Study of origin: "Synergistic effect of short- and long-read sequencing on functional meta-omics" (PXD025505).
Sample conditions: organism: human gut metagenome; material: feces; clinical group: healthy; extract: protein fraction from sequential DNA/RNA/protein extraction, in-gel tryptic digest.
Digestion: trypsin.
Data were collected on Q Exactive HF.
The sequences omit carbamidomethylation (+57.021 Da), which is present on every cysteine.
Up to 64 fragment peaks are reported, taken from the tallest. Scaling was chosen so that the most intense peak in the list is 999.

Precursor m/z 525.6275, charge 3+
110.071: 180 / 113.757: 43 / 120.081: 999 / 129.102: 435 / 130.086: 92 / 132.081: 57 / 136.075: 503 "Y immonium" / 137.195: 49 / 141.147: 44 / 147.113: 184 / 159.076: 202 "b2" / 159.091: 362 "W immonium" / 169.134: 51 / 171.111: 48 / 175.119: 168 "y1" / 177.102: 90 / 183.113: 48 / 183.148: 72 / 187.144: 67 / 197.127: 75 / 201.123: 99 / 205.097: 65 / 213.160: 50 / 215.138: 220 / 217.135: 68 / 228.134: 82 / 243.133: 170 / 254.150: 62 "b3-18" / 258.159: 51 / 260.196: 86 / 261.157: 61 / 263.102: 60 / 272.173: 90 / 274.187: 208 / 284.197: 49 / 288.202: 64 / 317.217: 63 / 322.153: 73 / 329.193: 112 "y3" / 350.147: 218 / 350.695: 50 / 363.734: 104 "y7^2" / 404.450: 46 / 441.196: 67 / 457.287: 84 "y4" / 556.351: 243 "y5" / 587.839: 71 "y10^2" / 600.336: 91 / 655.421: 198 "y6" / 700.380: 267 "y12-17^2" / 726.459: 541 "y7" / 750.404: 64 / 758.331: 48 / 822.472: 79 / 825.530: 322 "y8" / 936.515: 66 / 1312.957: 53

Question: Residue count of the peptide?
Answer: 14 residues long.

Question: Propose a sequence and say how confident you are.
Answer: GTLEYWVAVVKPGR
ID confidence: very high

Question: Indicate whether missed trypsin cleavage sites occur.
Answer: Count: 0.

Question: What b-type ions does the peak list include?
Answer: b2.

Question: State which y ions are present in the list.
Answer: y1, y3, y4, y5, y6, y7, y8 and y10.

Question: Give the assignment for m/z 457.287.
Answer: Ion: y4. m/z: 457.287. Corresponds to the last 4 residues (KPGR), charge 1+.